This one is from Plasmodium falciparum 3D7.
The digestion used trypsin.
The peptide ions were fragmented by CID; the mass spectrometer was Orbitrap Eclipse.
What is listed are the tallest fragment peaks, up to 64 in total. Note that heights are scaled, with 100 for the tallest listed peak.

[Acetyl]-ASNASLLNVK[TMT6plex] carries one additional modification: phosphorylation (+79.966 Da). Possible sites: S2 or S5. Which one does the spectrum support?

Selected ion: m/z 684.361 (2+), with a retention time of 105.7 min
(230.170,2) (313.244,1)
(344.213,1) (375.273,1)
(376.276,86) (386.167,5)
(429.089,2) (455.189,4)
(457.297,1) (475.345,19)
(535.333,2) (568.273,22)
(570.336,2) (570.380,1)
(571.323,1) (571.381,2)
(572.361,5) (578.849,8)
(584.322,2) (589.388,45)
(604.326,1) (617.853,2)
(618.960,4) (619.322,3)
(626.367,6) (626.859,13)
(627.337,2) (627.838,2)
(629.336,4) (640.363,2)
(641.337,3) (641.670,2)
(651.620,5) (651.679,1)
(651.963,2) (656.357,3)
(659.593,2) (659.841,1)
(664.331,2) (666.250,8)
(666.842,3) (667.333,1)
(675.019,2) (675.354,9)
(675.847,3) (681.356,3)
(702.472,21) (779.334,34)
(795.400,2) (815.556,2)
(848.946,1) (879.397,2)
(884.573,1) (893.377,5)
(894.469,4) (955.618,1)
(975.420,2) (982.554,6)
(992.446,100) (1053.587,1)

Site = S5; peptide = [Acetyl]-ASNAS[Phospho]LLNVK[TMT6plex]. S5 accounts for b4+ at 386.167, y8++ at 584.322 and y6+ at 982.554, which S2 cannot do.

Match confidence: confident
Peak labels: 376.276 [y1+], 475.345 [y2+], 589.388 [y3+], 702.472 [y4+], 815.556 [y5+], 982.554 [y6+], 1053.587 [y7+], 584.322 [y8++], 627.838 [y9++], 386.167 [b4+], 666.250 [b6+], 779.334 [b7+], 893.377 [b8+], 992.446 [b9+], 571.381 [y3-H2O+], 572.361 [y3-NH3+], 884.573 [y6-H3PO4+], 955.618 [y7-H3PO4+], 535.333 [y8-H3PO4++], 578.849 [y9-H3PO4++], 619.322 [y9-NH3++], 455.189 [b5-H3PO4+], 568.273 [b6-H3PO4+], 681.356 [b7-H3PO4+], 795.400 [b8-H3PO4+], 894.469 [b9-H3PO4+], 975.420 [b9-NH3+], 675.354 [precursor-H2O++], 675.847 [precursor-NH3++], 230.170 [tag ion]